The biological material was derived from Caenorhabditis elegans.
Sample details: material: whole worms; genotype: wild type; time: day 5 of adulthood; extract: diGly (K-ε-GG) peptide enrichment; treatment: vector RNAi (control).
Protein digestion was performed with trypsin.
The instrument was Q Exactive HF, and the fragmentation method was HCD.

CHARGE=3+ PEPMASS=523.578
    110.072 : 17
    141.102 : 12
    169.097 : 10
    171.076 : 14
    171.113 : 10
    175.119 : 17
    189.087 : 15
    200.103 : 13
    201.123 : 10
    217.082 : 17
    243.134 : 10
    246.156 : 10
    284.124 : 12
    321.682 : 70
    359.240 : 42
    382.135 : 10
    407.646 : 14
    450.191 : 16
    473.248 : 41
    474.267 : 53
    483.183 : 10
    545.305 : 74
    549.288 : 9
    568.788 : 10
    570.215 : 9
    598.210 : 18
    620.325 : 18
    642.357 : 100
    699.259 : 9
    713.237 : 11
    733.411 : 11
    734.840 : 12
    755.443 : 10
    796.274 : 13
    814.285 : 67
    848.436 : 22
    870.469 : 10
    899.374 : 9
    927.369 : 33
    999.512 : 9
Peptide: TDDTHEDLPADIAR
Assignment confidence: 99%
Elemental formula: C64H101N19O27; Bonds covered: 11 of 13; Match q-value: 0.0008; Source protein: Calponin-like protein OV9M (clik-1, Q23050); Location: 354-367; Protein's organism: Caenorhabditis elegans; Measured neutral mass: 1567.712 Da; Termini: one end was not made by the enzyme; Residues whose order the peaks leave open: T1-D2, D3-T4
Fragment annotation:
- imm H, 110.072
- internal-PA-CO, 141.102
- internal-PA, 169.097
- y(1), 175.119
- a(2), 189.087
- b(2), 217.082
- y(2), 246.156
- internal-PAD, 284.124
- y(6)++, 321.682
- y(3), 359.240
- internal-HED, 382.135
- b(7)++, 407.646
- y(4), 474.267
- internal-DTHE, 483.183
- y(5), 545.305
- y(10)++, 568.788
- b(5), 570.215
- y(6), 642.357
- b(6), 699.259
- y(7), 755.443
- b(7)-H2O, 796.274
- b(7), 814.285
- y(8), 870.469
- a(8), 899.374
- b(8), 927.369
- y(9), 999.512